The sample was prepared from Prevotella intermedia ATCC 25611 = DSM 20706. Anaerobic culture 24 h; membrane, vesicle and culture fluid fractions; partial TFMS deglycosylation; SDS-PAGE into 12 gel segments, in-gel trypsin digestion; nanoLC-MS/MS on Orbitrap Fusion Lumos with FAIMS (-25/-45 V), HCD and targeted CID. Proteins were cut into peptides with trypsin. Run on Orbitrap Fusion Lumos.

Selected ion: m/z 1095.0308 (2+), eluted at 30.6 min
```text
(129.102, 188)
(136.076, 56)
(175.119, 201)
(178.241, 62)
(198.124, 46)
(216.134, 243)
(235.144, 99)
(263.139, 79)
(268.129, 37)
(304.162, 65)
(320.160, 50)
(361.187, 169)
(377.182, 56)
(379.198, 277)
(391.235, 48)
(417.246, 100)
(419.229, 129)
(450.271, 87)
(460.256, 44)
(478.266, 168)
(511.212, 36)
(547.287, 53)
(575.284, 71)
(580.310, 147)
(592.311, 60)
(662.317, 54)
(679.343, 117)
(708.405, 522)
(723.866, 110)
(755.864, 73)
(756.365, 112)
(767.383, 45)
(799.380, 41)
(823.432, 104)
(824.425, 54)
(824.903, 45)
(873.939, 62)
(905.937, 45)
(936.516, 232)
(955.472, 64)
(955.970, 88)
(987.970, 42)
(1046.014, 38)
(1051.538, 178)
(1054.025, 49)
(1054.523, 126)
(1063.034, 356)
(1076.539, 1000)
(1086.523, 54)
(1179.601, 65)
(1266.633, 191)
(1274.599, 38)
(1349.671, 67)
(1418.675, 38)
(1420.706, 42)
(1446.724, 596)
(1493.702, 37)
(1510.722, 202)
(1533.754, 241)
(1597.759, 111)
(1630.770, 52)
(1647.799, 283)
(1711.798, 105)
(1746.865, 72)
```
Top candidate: SKYVNSPM[+15.9949]SQDIDKYIER
P(correct): 0.99
Chemical formula: C94H149N25O33S; Precursor error: +0.0 ppm; Intensity explained: 73%; Bond coverage: 15 of 17; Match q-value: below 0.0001; Measured neutral mass: 2188.047 Da
Fragment assignments: y12-CH4SO (1446.72); y5 (708.41); parent-CH4SO++ (1063.03); y14-CH4SO (1647.80); b3 (379.20); b2 (216.13); y13-CH4SO (1533.75); y7 (936.52); y12 (1510.72); y1 (175.12); y10 (1266.63); y8 (1051.54); b3-H2O (361.19); b4 (478.27); y4 (580.31); b6 (679.34); y12++ M+1 (756.37); y13 (1597.76); y12-CH4SO++ (723.87); y14 (1711.80); y6 (823.43); y3 (417.25); internal YV-CO (235.14); a4 (450.27); internal YV (263.14); y12++ (755.86); y15-CH4SO (1746.87); b5-NH3 (575.28); y11-CH4SO (1349.67); y2 (304.16); y9 (1179.60); y15-CH4SO++ (873.94); b5 (592.31); internal YVN (377.18); Y immonium (136.08); b6-NH3 (662.32); parent-NH3++ (1086.52); internal KYV (391.24); b2-H2O (198.12); y13-CH4SO++ (767.38); y15++ (905.94); b4-H2O (460.26); y13++ (799.38); y12-NH3 (1493.70)